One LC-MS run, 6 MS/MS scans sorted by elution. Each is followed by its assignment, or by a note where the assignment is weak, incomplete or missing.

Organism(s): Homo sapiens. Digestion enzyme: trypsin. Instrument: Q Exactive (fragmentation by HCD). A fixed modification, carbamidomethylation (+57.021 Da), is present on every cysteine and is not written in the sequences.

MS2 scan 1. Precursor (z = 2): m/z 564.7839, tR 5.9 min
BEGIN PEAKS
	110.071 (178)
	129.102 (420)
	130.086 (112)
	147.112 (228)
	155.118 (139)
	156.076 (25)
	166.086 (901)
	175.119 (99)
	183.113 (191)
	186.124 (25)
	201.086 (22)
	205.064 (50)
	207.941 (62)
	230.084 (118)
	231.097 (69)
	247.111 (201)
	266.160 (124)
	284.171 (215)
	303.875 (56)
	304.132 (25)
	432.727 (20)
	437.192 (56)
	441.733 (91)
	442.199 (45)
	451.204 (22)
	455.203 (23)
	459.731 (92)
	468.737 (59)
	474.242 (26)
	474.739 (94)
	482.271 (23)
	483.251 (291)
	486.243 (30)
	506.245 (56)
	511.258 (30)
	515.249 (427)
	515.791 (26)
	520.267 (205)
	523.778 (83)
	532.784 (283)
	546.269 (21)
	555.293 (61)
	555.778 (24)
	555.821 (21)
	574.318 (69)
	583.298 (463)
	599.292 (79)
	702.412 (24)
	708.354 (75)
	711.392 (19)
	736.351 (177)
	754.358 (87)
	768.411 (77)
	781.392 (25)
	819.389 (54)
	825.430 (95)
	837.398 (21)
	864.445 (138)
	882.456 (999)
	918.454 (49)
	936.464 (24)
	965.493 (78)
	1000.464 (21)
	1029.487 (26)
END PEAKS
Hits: {"VM[Oxidation]GGGKPW[Oxidation]HK": "leaning, 75%"}
What each peak is:
BEGIN PEAKS
	110.071 (178) imm. H
	129.102 (420) y1-H2O
	130.086 (112) y1-NH3
	147.112 (228) y1
	155.118 (139) unknown
	156.076 (25) unknown
	166.086 (901) unknown
	175.119 (99) unknown
	183.113 (191) b2-CH4SO
	186.124 (25) internal GK
	201.086 (22) unknown
	205.064 (50) internal M[Oxidation]G
	207.941 (62) unknown
	230.084 (118) unknown
	231.097 (69) unknown
	247.111 (201) b2
	266.160 (124) y2-H2O
	284.171 (215) y2
	303.875 (56) unknown
	304.132 (25) b3
	432.727 (20) unknown
	437.192 (56) internal PW[Oxidation]H
	441.733 (91) y8++
	442.199 (45) unknown
	451.204 (22) unknown
	455.203 (23) unknown
	459.731 (92) unknown
	468.737 (59) unknown
	474.242 (26) unknown
	474.739 (94) unknown
	482.271 (23) b6-CH4SO
	483.251 (291) y9-CH4SO++
	486.243 (30) y3
	506.245 (56) unknown
	511.258 (30) unknown
	515.249 (427) y9++
	515.791 (26) unknown
	520.267 (205) unknown
	523.778 (83) unknown
	532.784 (283) precursor-CH4SO++
	546.269 (21) b6
	555.293 (61) unknown
	555.778 (24) precursor-H2O++
	555.821 (21) unknown
	574.318 (69) unknown
	583.298 (463) y4
	599.292 (79) unknown
	702.412 (24) unknown
	708.354 (75) unknown
	711.392 (19) y5
	736.351 (177) unknown
	754.358 (87) unknown
	768.411 (77) y6
	781.392 (25) b8-CH4SO
	819.389 (54) unknown
	825.430 (95) y7
	837.398 (21) unknown
	864.445 (138) unknown
	882.456 (999) y8
	918.454 (49) b9-CH4SO
	936.464 (24) unknown
	965.493 (78) y9-CH4SO
	1000.464 (21) unknown
	1029.487 (26) y9
END PEAKS

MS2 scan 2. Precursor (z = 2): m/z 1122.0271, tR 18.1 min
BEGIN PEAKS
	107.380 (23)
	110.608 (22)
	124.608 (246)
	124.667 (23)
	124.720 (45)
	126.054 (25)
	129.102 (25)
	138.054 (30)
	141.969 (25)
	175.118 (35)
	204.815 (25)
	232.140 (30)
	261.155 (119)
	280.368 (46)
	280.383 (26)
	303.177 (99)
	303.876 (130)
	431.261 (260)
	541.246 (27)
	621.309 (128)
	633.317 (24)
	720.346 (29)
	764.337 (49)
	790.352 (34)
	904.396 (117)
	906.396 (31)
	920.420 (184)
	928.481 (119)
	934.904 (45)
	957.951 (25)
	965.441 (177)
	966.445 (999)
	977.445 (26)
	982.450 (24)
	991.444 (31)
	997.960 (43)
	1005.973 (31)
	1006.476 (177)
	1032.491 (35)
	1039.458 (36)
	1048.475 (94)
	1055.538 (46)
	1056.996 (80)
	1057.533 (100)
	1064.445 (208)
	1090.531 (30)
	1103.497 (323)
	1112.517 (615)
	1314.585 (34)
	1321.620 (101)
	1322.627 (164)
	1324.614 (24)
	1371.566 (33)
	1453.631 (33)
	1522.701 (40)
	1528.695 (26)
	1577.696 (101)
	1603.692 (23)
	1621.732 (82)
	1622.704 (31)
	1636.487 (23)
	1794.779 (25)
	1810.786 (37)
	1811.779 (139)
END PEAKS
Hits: {"ETPHRPSDGLSN[Deamidated]TESSDGLNK via the M+1 peak": "leaning, 75%", "ETPHRPSDGLSNTESSDGLNK via the M+2 peak": "doubtful, 10%"}
Source protein: Isoform T1 of Sestrin-1 (SESN1, Q9Y6P5-2); Location: 44-64
What each peak is (best match):
BEGIN PEAKS
	107.380 (23) unknown
	110.608 (22) unknown
	124.608 (246) unknown
	124.667 (23) unknown
	124.720 (45) unknown
	126.054 (25) unknown
	129.102 (25) y1-H2O
	138.054 (30) unknown
	141.969 (25) unknown
	175.118 (35) unknown
	204.815 (25) unknown
	232.140 (30) unknown
	261.155 (119) y2
	280.368 (46) unknown
	280.383 (26) unknown
	303.177 (99) unknown
	303.876 (130) unknown
	431.261 (260) y4
	541.246 (27) unknown
	621.309 (128) b5
	633.317 (24) y6
	720.346 (29) y7
	764.337 (49) unknown
	790.352 (34) unknown
	904.396 (117) unknown
	906.396 (31) b17++
	920.420 (184) b8
	928.481 (119) unknown
	934.904 (45) b18++
	957.951 (25) y18++
	965.441 (177) unknown
	966.445 (999) unknown
	977.445 (26) b9
	982.450 (24) b19-H2O++
	991.444 (31) b19++
	997.960 (43) y19-NH3++
	1005.973 (31) unknown
	1006.476 (177) y19++
	1032.491 (35) unknown
	1039.458 (36) b20-H2O++
	1048.475 (94) b20++
	1055.538 (46) unknown
	1056.996 (80) y20++
	1057.533 (100) unknown
	1064.445 (208) unknown
	1090.531 (30) b10
	1103.497 (323) unknown
	1112.517 (615) precursor-H2O++
	1314.585 (34) unknown
	1321.620 (101) unknown
	1322.627 (164) y13
	1324.614 (24) unknown
	1371.566 (33) unknown
	1453.631 (33) unknown
	1522.701 (40) b14
	1528.695 (26) unknown
	1577.696 (101) unknown
	1603.692 (23) y16-H2O
	1621.732 (82) y16
	1622.704 (31) unknown
	1636.487 (23) unknown
	1794.779 (25) unknown
	1810.786 (37) unknown
	1811.779 (139) b17
END PEAKS

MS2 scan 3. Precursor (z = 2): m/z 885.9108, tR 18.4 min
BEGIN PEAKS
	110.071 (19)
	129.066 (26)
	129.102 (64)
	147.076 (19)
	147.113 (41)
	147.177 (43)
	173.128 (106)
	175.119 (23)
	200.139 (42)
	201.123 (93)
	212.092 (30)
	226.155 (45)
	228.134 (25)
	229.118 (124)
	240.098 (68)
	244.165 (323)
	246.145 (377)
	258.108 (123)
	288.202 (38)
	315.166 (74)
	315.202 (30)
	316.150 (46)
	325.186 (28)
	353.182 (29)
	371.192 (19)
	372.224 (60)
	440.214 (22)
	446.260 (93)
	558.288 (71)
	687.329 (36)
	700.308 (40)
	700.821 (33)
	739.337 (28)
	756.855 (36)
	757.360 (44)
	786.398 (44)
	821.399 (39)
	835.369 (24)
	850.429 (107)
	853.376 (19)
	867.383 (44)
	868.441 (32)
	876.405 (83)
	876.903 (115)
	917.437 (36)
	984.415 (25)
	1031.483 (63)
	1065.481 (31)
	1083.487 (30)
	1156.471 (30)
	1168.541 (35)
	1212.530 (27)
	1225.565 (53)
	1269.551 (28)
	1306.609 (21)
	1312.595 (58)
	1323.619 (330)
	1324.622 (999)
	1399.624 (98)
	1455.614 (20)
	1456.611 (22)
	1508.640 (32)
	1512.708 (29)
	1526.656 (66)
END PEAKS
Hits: {"EQISSGHNMVEGEGAPK via the M+1 peak": "confident, 99%"}
Chemical formula: C72H116N22O28S; Theoretical neutral mass: 1768.8050 Da; Intensity explained: 41%; Source protein: F-box only protein 40 (FBXO40, Q9UH90); Location: 249-265
What each peak is:
BEGIN PEAKS
	110.071 (19) imm. H
	129.066 (26) unknown
	129.102 (64) y1-H2O
	147.076 (19) unknown
	147.113 (41) y1
	147.177 (43) unknown
	173.128 (106) unknown
	175.119 (23) unknown
	200.139 (42) unknown
	201.123 (93) unknown
	212.092 (30) unknown
	226.155 (45) y2-H2O
	228.134 (25) unknown
	229.118 (124) unknown
	240.098 (68) b2-H2O
	244.165 (323) y2
	246.145 (377) unknown
	258.108 (123) b2
	288.202 (38) unknown
	315.166 (74) unknown
	315.202 (30) y3
	316.150 (46) unknown
	325.186 (28) unknown
	353.182 (29) b3-H2O
	371.192 (19) b3
	372.224 (60) y4
	440.214 (22) b4-H2O
	446.260 (93) unknown
	558.288 (71) y6
	687.329 (36) y7
	700.308 (40) unknown
	700.821 (33) unknown
	739.337 (28) b7
	756.855 (36) y15++
	757.360 (44) y15++ 13C
	786.398 (44) y8
	821.399 (39) unknown
	835.369 (24) b8-H2O
	850.429 (107) unknown
	853.376 (19) b8
	867.383 (44) unknown
	868.441 (32) unknown
	876.405 (83) precursor-H2O++
	876.903 (115) precursor-NH3++
	917.437 (36) y9
	984.415 (25) b9
	1031.483 (63) y10
	1065.481 (31) b10-H2O
	1083.487 (30) b10
	1156.471 (30) unknown
	1168.541 (35) y11
	1212.530 (27) b11
	1225.565 (53) y12
	1269.551 (28) b12
	1306.609 (21) unknown
	1312.595 (58) y13
	1323.619 (330) unknown
	1324.622 (999) unknown
	1399.624 (98) y14
	1455.614 (20) b14
	1456.611 (22) b14 13C
	1508.640 (32) b15-H2O
	1512.708 (29) y15
	1526.656 (66) b15
END PEAKS

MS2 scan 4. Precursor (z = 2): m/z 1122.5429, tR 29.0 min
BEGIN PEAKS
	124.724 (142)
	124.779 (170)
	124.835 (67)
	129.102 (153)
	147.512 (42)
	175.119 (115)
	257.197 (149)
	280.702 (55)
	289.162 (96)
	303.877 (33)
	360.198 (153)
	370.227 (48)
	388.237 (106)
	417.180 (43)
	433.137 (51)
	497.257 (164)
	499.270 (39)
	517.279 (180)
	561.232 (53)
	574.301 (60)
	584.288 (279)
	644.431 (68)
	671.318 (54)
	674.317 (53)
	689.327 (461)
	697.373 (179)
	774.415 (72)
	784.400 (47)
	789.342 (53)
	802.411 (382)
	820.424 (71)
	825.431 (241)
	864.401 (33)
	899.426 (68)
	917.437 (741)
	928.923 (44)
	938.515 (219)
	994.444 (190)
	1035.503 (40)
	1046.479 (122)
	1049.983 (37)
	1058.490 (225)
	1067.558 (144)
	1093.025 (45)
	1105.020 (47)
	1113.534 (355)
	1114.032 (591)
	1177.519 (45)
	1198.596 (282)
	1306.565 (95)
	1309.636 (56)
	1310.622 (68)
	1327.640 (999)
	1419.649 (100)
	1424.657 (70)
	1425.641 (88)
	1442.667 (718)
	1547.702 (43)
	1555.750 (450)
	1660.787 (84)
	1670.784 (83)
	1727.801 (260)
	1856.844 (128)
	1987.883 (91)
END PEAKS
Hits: {"KKMEGDLN[Deamidated]EMEIQLSHANR": "confident, 99%"}
Chemical formula: C92H154N28O33S2; Theoretical neutral mass: 2243.0675 Da; Intensity explained: 89%
What each peak is:
BEGIN PEAKS
	124.724 (142) unknown
	124.779 (170) unknown
	124.835 (67) unknown
	129.102 (153) unknown
	147.512 (42) unknown
	175.119 (115) y1
	257.197 (149) b2
	280.702 (55) unknown
	289.162 (96) y2
	303.877 (33) unknown
	360.198 (153) y3
	370.227 (48) b3-H2O
	388.237 (106) b3
	417.180 (43) unknown
	433.137 (51) internal MEGD
	497.257 (164) y4
	499.270 (39) b4-H2O
	517.279 (180) b4
	561.232 (53) unknown
	574.301 (60) b5
	584.288 (279) y5
	644.431 (68) unknown
	671.318 (54) b6-H2O
	674.317 (53) unknown
	689.327 (461) b6
	697.373 (179) y6
	774.415 (72) a7
	784.400 (47) b7-H2O
	789.342 (53) unknown
	802.411 (382) b7
	820.424 (71) unknown
	825.431 (241) y7
	864.401 (33) y15++
	899.426 (68) b8-H2O
	917.437 (741) b8
	928.923 (44) y16++
	938.515 (219) y8
	994.444 (190) y17++
	1035.503 (40) unknown
	1046.479 (122) b9
	1049.983 (37) y18-NH3++
	1058.490 (225) y18++
	1067.558 (144) y9
	1093.025 (45) unknown
	1105.020 (47) unknown
	1113.534 (355) precursor-H2O++
	1114.032 (591) precursor-NH3++
	1177.519 (45) b10
	1198.596 (282) y10
	1306.565 (95) b11
	1309.636 (56) y11-H2O
	1310.622 (68) y11-NH3
	1327.640 (999) y11
	1419.649 (100) b12
	1424.657 (70) y12-H2O
	1425.641 (88) y12-NH3
	1442.667 (718) y12
	1547.702 (43) b13
	1555.750 (450) y13
	1660.787 (84) b14
	1670.784 (83) y14
	1727.801 (260) y15
	1856.844 (128) y16
	1987.883 (91) y17
END PEAKS

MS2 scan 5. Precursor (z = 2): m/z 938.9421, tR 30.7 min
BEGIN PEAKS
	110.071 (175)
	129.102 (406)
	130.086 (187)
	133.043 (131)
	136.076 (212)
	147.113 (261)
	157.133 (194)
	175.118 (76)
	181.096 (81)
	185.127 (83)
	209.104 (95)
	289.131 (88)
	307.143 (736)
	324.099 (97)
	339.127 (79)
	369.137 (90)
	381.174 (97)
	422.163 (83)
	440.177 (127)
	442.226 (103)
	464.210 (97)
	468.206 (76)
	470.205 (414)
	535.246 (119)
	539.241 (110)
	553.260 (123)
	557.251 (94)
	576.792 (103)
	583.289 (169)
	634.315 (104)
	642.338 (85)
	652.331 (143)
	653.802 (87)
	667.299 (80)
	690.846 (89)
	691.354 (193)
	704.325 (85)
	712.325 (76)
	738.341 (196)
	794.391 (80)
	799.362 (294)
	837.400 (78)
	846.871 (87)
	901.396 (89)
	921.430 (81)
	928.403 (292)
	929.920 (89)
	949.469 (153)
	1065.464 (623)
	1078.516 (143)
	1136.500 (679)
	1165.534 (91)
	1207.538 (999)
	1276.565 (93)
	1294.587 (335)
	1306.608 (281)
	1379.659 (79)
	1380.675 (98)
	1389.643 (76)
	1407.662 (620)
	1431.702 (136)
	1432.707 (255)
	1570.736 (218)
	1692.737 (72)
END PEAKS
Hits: {"ALD[Dehydrated]STTVAAHESEIYCK": "doubtful, 35%", "ALDST[Dehydrated]TVAAHESEIYCK": "doubtful, 25%", "ALDSTT[Dehydrated]VAAHESEIYCK": "doubtful, 15%", "ALDS[Dehydrated]TTVAAHESEIYCK": "doubtful, 10%"}
Source protein: Cysteine and glycine-rich protein 3 (CSRP3, P50461); Location: 43-59
What each peak is (best match):
BEGIN PEAKS
	110.071 (175) imm. H
	129.102 (406) y1-H2O
	130.086 (187) y1-NH3
	133.043 (131) imm. C(cam)
	136.076 (212) imm. Y
	147.113 (261) y1
	157.133 (194) a2
	175.118 (76) unknown
	181.096 (81) unknown
	185.127 (83) b2
	209.104 (95) internal AH
	289.131 (88) y2-H2O
	307.143 (736) y2
	324.099 (97) internal YC
	339.127 (79) unknown
	369.137 (90) unknown
	381.174 (97) unknown
	422.163 (83) unknown
	440.177 (127) unknown
	442.226 (103) unknown
	464.210 (97) unknown
	468.206 (76) unknown
	470.205 (414) y3
	535.246 (119) unknown
	539.241 (110) unknown
	553.260 (123) b6-H2O
	557.251 (94) unknown
	576.792 (103) unknown
	583.289 (169) y4
	634.315 (104) unknown
	642.338 (85) unknown
	652.331 (143) b7-H2O
	653.802 (87) y11++
	667.299 (80) unknown
	690.846 (89) unknown
	691.354 (193) unknown
	704.325 (85) y12++
	712.325 (76) y5
	738.341 (196) unknown
	794.391 (80) b9-H2O
	799.362 (294) y6
	837.400 (78) unknown
	846.871 (87) y15++
	901.396 (89) unknown
	921.430 (81) unknown
	928.403 (292) y7
	929.920 (89) precursor-H2O++
	949.469 (153) b10
	1065.464 (623) y8
	1078.516 (143) b11
	1136.500 (679) y9
	1165.534 (91) b12
	1207.538 (999) y10
	1276.565 (93) b13-H2O
	1294.587 (335) b13
	1306.608 (281) y11
	1379.659 (79) unknown
	1380.675 (98) unknown
	1389.643 (76) b14-H2O
	1407.662 (620) b14
	1431.702 (136) unknown
	1432.707 (255) unknown
	1570.736 (218) b15
	1692.737 (72) y15
END PEAKS

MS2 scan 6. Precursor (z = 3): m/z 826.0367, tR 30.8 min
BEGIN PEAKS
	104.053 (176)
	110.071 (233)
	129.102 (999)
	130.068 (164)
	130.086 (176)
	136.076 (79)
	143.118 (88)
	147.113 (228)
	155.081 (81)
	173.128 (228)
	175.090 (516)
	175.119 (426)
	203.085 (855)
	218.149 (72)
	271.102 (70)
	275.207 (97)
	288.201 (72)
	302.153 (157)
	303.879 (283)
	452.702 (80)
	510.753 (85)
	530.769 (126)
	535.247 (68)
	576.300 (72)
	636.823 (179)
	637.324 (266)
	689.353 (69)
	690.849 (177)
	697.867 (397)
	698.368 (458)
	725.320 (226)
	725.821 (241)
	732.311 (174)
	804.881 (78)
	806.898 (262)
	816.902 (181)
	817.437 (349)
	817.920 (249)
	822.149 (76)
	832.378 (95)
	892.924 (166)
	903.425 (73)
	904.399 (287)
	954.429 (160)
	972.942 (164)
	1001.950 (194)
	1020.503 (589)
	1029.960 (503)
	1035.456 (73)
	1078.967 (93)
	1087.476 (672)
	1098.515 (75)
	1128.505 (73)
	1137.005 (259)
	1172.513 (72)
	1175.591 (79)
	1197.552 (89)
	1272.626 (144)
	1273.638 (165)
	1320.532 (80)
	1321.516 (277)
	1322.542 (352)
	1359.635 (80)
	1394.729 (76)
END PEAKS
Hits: {"MAVDGGCGDTGDWEGRWNHVKK via the M+1 peak": "fairly confident, 90%"}
Chemical formula: C104H155N33O34S2; Theoretical neutral mass: 2474.0856 Da; Intensity explained: 43%; Source protein: NEDD8-activating enzyme E1 catalytic subunit (UBA3, Q8TBC4); Location: 22-43
What each peak is:
BEGIN PEAKS
	104.053 (176) imm. M
	110.071 (233) imm. H
	129.102 (999) y1-H2O
	130.068 (164) unknown
	130.086 (176) y1-NH3
	136.076 (79) unknown
	143.118 (88) unknown
	147.113 (228) y1
	155.081 (81) unknown
	173.128 (228) unknown
	175.090 (516) a2
	175.119 (426) unknown
	203.085 (855) b2
	218.149 (72) unknown
	271.102 (70) unknown
	275.207 (97) y2
	288.201 (72) unknown
	302.153 (157) b3
	303.879 (283) unknown
	452.702 (80) unknown
	510.753 (85) unknown
	530.769 (126) unknown
	535.247 (68) unknown
	576.300 (72) unknown
	636.823 (179) unknown
	637.324 (266) unknown
	689.353 (69) unknown
	690.849 (177) unknown
	697.867 (397) unknown
	698.368 (458) unknown
	725.320 (226) y19+++
	725.821 (241) unknown
	732.311 (174) unknown
	804.881 (78) unknown
	806.898 (262) y13++
	816.902 (181) unknown
	817.437 (349) unknown
	817.920 (249) unknown
	822.149 (76) unknown
	832.378 (95) unknown
	892.924 (166) y15++
	903.425 (73) unknown
	904.399 (287) unknown
	954.429 (160) unknown
	972.942 (164) y16++
	1001.950 (194) unknown
	1020.503 (589) unknown
	1029.960 (503) y18++
	1035.456 (73) unknown
	1078.967 (93) y19-NH3++
	1087.476 (672) y19++
	1098.515 (75) unknown
	1128.505 (73) y20-NH3++
	1137.005 (259) y20++
	1172.513 (72) unknown
	1175.591 (79) unknown
	1197.552 (89) unknown
	1272.626 (144) unknown
	1273.638 (165) unknown
	1320.532 (80) unknown
	1321.516 (277) unknown
	1322.542 (352) unknown
	1359.635 (80) unknown
	1394.729 (76) unknown
END PEAKS